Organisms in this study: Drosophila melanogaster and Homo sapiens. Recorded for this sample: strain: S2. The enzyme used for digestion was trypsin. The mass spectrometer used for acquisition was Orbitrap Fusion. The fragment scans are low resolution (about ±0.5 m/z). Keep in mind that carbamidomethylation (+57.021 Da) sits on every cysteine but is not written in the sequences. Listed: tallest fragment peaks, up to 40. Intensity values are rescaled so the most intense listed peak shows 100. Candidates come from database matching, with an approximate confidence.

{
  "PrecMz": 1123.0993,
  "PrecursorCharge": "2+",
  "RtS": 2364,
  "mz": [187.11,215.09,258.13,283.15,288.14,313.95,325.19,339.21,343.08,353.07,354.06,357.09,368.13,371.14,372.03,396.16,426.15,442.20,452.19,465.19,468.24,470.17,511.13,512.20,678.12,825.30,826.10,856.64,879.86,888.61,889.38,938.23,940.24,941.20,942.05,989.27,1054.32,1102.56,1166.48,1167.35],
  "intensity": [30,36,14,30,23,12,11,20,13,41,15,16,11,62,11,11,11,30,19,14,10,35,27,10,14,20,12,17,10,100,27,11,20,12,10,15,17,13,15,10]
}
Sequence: TLVGVPGQLDVLLDFM(ox)QDLR
Reliability: 90%
Lower-ranked matches: none found
Precursor mass error: +0.7 ppm; Explained intensity: 60%; Cleavages seen: 8 of 19; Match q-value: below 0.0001; Protein match: Integrator complex subunit 7 (defl, Q9VT41); Organism: Drosophila melanogaster; Neutral mass: 2244.184 Da
What each peak is: 187.11 = a2 | 215.09 = b2 | 288.14 = y2 | 343.08 = a4 | 353.07 = b4-H2O | 371.14 = b4 | 372.03 = b4 13C | 442.20 = a5 | 452.19 = b5-H2O | 470.17 = b5 | 678.12 = y5 | 825.30 = y6 | 826.10 = y6 13C | 888.61 = y15 2+ | 940.24 = y7 | 941.20 = y7 13C | 1166.48 = y9 | 1167.35 = y9 13C